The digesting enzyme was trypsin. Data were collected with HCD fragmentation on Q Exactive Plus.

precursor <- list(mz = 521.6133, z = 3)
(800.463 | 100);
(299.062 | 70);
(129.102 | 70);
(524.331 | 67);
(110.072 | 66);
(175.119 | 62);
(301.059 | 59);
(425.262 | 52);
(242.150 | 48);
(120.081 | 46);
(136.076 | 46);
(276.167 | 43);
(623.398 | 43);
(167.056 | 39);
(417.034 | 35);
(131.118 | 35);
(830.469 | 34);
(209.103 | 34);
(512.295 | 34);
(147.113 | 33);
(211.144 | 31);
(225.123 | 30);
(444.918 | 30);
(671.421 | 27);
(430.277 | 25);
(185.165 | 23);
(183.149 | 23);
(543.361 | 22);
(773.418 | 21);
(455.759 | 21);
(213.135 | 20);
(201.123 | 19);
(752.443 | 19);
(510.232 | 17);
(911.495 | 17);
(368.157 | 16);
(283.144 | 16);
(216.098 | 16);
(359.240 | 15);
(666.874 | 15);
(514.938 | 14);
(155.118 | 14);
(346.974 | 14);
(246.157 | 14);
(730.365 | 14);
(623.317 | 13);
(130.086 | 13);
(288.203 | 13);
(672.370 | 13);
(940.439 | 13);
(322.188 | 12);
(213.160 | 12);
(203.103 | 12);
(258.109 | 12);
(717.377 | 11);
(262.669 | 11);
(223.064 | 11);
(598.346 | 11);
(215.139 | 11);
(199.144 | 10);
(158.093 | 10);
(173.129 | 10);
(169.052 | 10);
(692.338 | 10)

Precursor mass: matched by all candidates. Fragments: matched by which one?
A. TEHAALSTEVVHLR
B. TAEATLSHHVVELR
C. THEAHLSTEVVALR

It's A: TEHAALSTEVVHLR. Matches (b and y ions) = 14 for A, 3 for B and 5 for C.

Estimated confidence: 0.99
Explained peaks: y4 = 524.331, immonium H = 110.072, y1 = 175.119, y3 = 425.262, y5 = 623.398, y12(3+) = 444.918, y3(2+) = 213.135, y6 = 752.443, b5 = 510.232, b3 = 368.157, y12(2+) = 666.874, b6 = 623.317, y2 = 288.203, b9 = 940.439, a2 = 203.103, y4(2+) = 262.669, y11(2+) = 598.346, y1-NH3 = 158.093, b7-H2O = 692.338